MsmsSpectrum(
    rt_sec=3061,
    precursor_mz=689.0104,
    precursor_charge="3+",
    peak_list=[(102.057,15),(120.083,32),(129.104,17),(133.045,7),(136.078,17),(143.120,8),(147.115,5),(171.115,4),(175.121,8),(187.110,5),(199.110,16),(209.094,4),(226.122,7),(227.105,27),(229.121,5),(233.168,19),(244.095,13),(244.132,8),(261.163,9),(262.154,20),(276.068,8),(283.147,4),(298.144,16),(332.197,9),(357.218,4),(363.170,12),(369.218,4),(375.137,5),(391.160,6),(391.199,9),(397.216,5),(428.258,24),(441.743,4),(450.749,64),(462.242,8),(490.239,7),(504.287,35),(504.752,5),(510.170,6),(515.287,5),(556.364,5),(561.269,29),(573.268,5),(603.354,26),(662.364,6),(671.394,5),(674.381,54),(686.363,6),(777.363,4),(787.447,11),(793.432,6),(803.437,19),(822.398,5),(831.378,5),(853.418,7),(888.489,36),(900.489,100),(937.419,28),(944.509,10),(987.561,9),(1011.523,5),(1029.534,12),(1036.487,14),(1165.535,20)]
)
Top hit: DKLASFC[Carbamidomethyl]DVEPEAVIESR (confidence 99%)
Chemical formula: C88H141N23O32S
Intensity explained: 61%
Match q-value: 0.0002
Protein match: CTP synthase (pyrG, A0AAW9JQY5)
Protein positions: 223-240
Protein's organism: Carnobacterium maltaromaticum
Marked peaks: imm(E) 102.057, imm(F) 120.083, imm(C(cam)) 133.045, int(AV-CO) 143.120, int(AV) 171.115, y1 175.121, b2-H2O 226.122, b2-NH3 227.105, int(VE) 229.121, b2 244.132, y2 262.154, int(C[Carbamidomethyl]D) 276.068, int(PEA) 298.144, b3 357.218, int(C[Carbamidomethyl]DV) 375.137, y3 391.199, int(PEAV) 397.216, b4 428.258, y8-H2O^2+ 441.743, y8^2+ 450.749, y4 504.287, int(SFC[Carbamidomethyl]D) 510.170, b5 515.287, y5 603.354, b6 662.364, y7 803.437, b7 822.398, y8 900.489, b8 937.419, y9-H2O 1011.523, y9 1029.534, b9 1036.487, b10 1165.535

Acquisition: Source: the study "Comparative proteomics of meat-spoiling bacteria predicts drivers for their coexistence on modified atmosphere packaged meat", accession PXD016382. Sample conditions: material: bacterial cells; medium: meat simulation medium; time: exponential growth phase. The proteins had been digested by trypsin. The instrument in this experiment was Q Exactive HF-X; ions were fragmented by HCD.